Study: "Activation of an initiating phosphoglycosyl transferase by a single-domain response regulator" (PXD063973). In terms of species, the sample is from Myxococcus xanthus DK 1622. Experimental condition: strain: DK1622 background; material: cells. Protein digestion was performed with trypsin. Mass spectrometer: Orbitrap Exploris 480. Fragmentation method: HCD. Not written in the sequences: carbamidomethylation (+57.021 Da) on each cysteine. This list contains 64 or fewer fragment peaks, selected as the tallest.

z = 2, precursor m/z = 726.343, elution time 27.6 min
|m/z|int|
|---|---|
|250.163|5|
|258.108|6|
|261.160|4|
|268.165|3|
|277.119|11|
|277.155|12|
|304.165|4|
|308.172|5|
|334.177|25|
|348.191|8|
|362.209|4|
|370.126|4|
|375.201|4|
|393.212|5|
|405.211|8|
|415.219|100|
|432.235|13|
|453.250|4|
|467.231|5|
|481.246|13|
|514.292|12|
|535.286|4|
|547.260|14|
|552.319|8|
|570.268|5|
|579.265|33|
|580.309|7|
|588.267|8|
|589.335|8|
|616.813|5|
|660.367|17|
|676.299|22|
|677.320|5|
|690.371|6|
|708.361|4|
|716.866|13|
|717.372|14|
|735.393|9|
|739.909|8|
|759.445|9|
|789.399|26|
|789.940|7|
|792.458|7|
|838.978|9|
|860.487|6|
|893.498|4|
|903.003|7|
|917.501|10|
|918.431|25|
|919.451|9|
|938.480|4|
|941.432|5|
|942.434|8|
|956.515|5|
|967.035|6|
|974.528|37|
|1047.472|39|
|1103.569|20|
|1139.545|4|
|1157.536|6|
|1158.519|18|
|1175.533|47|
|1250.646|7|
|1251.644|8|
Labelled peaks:
y_3 +WAR 432.235
y_4 +D 547.260
y_5 +E 676.299
y_6 +L 789.399
y_7 +E 918.431
y_8 +E 1047.472
y_9 +Q 1175.533
y_9 2+ 588.267
b_2 +YI 277.155
b_3 +Q 405.211
y_9-H2O 1157.536
y_9-NH3 1158.519
y_9-H2O 2+ 579.265
Best match: YIQEELEDWAR (99%)
PTMs: none; Molecular formula: C65H94N16O22; Monoisotopic mass: 1450.6729 Da; Bonds covered: 7 of 10; From protein: Kynureninase (kynU, Q1DDU5); Species: Myxococcus xanthus; Observed mass: 1450.671 Da